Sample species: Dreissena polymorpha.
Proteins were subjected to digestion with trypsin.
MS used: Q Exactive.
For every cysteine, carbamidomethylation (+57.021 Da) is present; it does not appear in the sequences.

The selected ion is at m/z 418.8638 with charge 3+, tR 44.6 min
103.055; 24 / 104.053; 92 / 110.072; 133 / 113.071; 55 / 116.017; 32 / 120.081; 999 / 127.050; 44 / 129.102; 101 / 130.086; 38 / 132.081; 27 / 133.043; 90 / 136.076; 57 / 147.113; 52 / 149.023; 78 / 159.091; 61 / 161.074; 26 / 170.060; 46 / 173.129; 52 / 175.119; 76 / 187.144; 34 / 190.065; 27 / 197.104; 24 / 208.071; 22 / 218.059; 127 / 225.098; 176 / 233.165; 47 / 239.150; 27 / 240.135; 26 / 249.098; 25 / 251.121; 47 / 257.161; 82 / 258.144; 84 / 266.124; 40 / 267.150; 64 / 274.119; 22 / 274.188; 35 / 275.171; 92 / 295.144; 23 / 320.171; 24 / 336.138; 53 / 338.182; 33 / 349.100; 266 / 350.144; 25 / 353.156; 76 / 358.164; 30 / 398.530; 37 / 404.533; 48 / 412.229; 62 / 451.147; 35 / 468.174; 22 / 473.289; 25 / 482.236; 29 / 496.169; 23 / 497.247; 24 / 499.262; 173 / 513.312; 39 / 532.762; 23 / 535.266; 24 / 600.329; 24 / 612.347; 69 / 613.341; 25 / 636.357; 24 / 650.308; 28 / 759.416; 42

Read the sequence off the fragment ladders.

From precursor m/z 418.8638 and charge 3+, the neutral mass comes to 1253.570 Da.

y ladder, starting at 19.018 for water plus a proton, read from the C-terminus:
y1 147.113: +128.095 = K
y2 275.171: +128.058 = Q
y3 412.229: +137.058 = H
y4 499.262: +87.033 = S
y5 612.347: +113.085 = L/I
y6 759.416: +147.069 = F
Whole peptide (MH+) minus the last y ion: 495.16 = a gap of unknown composition

Starting from a proton (1.007), the b series reads from the N-terminus:
b2 218.059: +217.052 = a gap that may be C(+57.02) + G (this step gives no order)
b3 349.100: +131.041 = M
b4 496.169: +147.069 = F

The steps fix <217.052>MFFLSHQK, where a mass stands for residues that they leave open. Mass does not tell L from I, so L stands for either.

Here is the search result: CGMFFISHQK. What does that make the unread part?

C(cam)G weighs 217.052, for the gap of 217.052.
Total: 1253.569 Da calculated, 1253.570 Da from the precursor.

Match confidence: confident, 99%
Marked peaks: 104.053 = M immonium, 110.072 = H immonium, 120.081 = F immonium, 129.102 = y1-H2O, 130.086 = y1-NH3, 133.043 = a1, 147.113 = y1, 190.065 = a2, 197.104 = int(SH-CO), 218.059 = b2, 225.098 = int(SH), 257.161 = y2-H2O, 258.144 = y2-NH3, 266.124 = int(HQ), 267.150 = int(FF-CO), 275.171 = y2, 295.144 = int(FF), 320.171 = int(ISH-H2O), 336.138 = int(GMF), 338.182 = int(ISH), 349.100 = b3, 353.156 = int(SHQ), 412.229 = y3, 468.174 = a4, 482.236 = y4-NH3, 496.169 = b4, 499.262 = y4, 612.347 = y5, 759.416 = y6